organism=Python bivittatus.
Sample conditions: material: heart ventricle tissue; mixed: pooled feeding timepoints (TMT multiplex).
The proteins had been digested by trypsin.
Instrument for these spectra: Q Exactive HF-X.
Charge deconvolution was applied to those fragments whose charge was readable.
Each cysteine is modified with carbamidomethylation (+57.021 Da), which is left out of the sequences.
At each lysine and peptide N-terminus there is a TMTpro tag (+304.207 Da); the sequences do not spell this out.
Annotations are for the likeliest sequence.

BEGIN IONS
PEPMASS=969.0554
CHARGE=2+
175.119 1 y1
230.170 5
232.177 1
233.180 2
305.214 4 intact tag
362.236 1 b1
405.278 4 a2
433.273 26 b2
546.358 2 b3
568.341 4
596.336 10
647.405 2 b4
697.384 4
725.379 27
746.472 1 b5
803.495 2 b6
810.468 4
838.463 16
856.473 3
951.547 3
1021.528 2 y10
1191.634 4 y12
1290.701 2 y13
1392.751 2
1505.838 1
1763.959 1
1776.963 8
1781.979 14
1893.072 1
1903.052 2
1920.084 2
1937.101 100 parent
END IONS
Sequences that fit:
1. GALTVGITNTVGSSISR (almost certain, 99%)
Mods: only the fixed ones
Calculated monoisotopic mass: 1936.0914 Da
Precursor error: +2.5 ppm
Bonds covered: 8 of 16
Measured neutral mass: 1936.096 Da
Order not shown by the fragments: T8-S16